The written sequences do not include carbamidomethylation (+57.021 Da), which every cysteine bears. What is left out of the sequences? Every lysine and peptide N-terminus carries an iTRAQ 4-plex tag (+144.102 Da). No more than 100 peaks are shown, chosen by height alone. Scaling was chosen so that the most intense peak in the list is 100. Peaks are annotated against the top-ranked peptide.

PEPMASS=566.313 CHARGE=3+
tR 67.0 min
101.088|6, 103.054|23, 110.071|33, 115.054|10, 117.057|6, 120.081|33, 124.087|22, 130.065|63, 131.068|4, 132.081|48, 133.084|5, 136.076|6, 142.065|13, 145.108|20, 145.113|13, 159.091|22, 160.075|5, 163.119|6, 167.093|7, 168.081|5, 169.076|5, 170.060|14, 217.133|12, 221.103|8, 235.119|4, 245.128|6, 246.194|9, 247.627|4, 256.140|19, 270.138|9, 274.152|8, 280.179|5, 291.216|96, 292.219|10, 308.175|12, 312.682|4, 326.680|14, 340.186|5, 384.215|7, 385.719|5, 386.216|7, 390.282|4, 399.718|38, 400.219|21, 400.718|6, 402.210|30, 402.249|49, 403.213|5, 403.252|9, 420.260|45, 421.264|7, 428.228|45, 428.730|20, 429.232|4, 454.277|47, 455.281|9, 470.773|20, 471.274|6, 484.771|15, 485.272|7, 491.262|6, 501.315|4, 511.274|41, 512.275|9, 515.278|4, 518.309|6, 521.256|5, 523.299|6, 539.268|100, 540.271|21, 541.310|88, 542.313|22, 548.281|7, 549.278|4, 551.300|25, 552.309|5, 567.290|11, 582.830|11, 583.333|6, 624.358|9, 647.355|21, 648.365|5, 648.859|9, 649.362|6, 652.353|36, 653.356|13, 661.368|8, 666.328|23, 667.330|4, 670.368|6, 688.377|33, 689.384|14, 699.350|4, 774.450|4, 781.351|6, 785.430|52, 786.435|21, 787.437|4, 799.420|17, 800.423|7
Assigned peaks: immonium H (110.071); immonium F (120.081); immonium Y (136.076); whole tag (145.108); int(PF-CO) (217.133); int(PF) (245.128); b3^2 (270.138); b1 (274.152); y1 (291.216); y1+i (292.219); b4^2 (326.680); y5-H2O^2 (384.215); b2 (402.210); b2+i (403.213); y2 (454.277); y2+i (455.281); a3 (511.274); a3+i (512.275); b3-H2O (521.256); y7^2 (523.299); b3 (539.268); b3+i (540.271); y3 (541.310); y3+i (542.313); a4 (624.358); b4 (652.353); b4+i (653.356); y4-H2O (670.368); y4 (688.377); y4+i (689.384); y5 (785.430); y5+i (786.435); y5+2i (787.437); b5 (799.420); b5+i (800.423)
Candidate: EQHLFLPFSYK (confidence 99%)
Modified residues: only the fixed ones | Molecular formula: C77[13C]6H121N17[15N]2O19 | Calculated mass: 1695.9228 Da | From protein: Apolipoprotein B-100 (APOB, P04114) | Residues: 263-273 | Measured neutral mass: 1695.917 Da

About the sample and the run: Biological source: Homo sapiens. Recorded for this sample: material: brain vessel tissue; groups in itraq mix: control and three intracranial aneurysm subgroups (pooled). Proteins were digested with trypsin. MS instrument: LTQ Orbitrap | fragmentation: HCD.